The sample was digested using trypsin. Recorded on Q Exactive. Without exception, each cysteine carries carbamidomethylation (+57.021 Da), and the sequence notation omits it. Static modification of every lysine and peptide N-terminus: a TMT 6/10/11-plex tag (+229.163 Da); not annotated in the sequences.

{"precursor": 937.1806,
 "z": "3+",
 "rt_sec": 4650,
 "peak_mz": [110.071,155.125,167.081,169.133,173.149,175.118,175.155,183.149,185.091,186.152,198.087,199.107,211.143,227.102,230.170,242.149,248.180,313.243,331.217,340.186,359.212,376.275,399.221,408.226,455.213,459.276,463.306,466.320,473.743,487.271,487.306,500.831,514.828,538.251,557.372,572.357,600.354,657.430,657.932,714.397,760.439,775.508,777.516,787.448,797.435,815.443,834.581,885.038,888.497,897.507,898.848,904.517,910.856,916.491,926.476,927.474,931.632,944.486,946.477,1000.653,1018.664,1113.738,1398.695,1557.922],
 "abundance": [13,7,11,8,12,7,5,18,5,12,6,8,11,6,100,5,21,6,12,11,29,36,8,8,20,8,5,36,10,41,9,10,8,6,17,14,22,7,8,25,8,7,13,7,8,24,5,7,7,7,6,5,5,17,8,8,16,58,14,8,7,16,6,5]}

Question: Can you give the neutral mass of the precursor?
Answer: A neutral mass of 2808.520 Da follows from (m/z − 1.00728) × 3.

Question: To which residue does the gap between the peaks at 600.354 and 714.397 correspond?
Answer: The separation is 114.043, consistent with asparagine (N) at residue mass 114.043.

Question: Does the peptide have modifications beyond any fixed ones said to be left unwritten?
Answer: Yes, list phosphorylation on S14.

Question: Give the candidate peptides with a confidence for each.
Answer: EQINTEPLEDTVLS(+79.97)PTKK 99%

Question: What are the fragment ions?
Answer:
  183.149 internal PL-CO
  199.107 internal PT
  211.143 internal PL
  227.102 internal EP
  230.170 cleaved tag
  242.149 internal QI
  331.217 a1+
  340.186 internal EPL
  359.212 b1+
  376.275 y1+
  455.213 internal PLED
  459.276 a2+
  466.320 y4++
  487.271 b2+
  500.831 y5-H3PO4++
  557.372 y6-H3PO4++
  572.357 a3+
  600.354 b3+
  657.430 y8-H3PO4++
  657.932 y8-H3PO4++ 13C
  714.397 b4+
  787.448 a5+
  797.435 b5-H2O+
  815.443 b5+
  834.581 y3+
  904.517 precursor-H3PO4+++
  916.491 a6+
  926.476 b6-H2O+
  927.474 b6-H2O+ 13C
  931.632 y4+
  944.486 b6+
  1000.653 y5-H3PO4+
  1113.738 y6-H3PO4+
  1398.695 b10+
  1557.922 y10-H3PO4+

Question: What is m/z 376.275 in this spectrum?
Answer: The ion y1+ gives the peak at m/z 376.275; it corresponds to the last residue (K), charge 1+.

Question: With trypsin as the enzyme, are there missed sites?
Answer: No cut occurred after K17, so the count is 1.

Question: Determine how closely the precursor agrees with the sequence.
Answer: That is an error of +2.5 ppm, since the calculated m/z is 937.1783.